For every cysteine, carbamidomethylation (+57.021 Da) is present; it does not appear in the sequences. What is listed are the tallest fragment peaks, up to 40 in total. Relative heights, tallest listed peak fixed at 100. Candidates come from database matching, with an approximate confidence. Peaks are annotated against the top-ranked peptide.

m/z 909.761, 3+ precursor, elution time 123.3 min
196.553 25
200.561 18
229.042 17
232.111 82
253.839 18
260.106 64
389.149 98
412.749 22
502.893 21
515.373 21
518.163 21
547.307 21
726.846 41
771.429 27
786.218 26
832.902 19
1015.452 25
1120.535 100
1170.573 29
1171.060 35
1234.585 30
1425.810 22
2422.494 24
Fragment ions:
232.11  a2
260.11  b2
389.15  b3
726.85  y12^2
771.43  y7
1015.45  y17^2
1120.54  y19^2
1234.59  y21^2
Plausible peptides:
#1 CVEVPIVSFEDCDRSYPGLITDR | 0.90
PTMs: only the fixed ones | Chemical formula: C117H183N31O40S2 | Calculated mass: 2726.2680 Da | Matched intensity: 58% | Backbone bonds with an ion: 6 of 22 | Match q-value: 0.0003 | Order taken from the database: C1-V2, P5-I6, V7-D11, C12-Y16, P17-R23

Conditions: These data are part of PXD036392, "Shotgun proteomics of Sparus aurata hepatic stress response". The biological source of the sample is Sparus aurata. Sample details: material: liver; trial: net handling; time: 45 days. Proteins were cut into peptides with trypsin. The data come from Q Exactive.